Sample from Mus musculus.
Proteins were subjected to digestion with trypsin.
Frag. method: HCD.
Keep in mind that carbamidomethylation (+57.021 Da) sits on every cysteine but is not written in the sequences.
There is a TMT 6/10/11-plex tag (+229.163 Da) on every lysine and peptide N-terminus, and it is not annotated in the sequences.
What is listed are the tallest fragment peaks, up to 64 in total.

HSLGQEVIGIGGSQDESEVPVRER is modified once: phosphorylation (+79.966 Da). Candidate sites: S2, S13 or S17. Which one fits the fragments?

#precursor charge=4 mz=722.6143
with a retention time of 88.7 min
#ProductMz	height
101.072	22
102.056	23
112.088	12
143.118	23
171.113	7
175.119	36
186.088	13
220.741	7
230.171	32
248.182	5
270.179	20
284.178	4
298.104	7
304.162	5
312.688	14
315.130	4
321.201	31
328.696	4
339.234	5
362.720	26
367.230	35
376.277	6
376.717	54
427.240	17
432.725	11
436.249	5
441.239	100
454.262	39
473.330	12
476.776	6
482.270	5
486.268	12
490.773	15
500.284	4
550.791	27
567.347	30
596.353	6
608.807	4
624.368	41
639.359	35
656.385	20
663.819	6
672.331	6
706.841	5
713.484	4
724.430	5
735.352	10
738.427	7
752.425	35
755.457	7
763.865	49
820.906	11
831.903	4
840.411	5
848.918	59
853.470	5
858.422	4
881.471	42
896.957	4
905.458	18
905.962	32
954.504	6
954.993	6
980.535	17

HSLGQEVIGIGGS(+79.97)QDESEVPVRER, modified at S13. Placement on S13 fits y8^2 at 486.268, y9^2 at 550.791 and y11^2 at 672.331; placement on S17 does not. Looking at b5^2 at 376.717, b6^2 at 441.239 and b6 at 881.471, the match is with S13, not with S2.

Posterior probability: 0.99
Explained peaks:
175.12 → y1
304.16 → y2
656.39 → y5
328.70 → y5^2
755.46 → y6
486.27 → y8^2
550.79 → y9^2
672.33 → y11^2
367.23 → b1
454.26 → b2
567.35 → b3
284.18 → b3^2
624.37 → b4
312.69 → b4^2
752.43 → b5
376.72 → b5^2
881.47 → b6
441.24 → b6^2
980.54 → b7
490.77 → b7^2
639.36 → y5-NH3
738.43 → y6-NH3
954.50 → y8-NH3
663.82 → y11-NH3^2
706.84 → y12-H3PO4^2
735.35 → y13-H3PO4^2
763.87 → y14-H3PO4^2
848.92 → y16-H3PO4^2
905.46 → y17-H3PO4^2
954.99 → y18-H3PO4^2
436.25 → b2-H2O
432.73 → b6-NH3^2
339.23 → a1
724.43 → a5
853.47 → a6
143.12 → int LG-CO
171.11 → int LG
186.09 → int GQ
315.13 → int GQE
482.27 → int PVRE
101.07 → immonium Q
102.06 → immonium E
112.09 → immonium R-NH3
230.17 → cleaved tag
905.96 → y17-H3PO4^2+i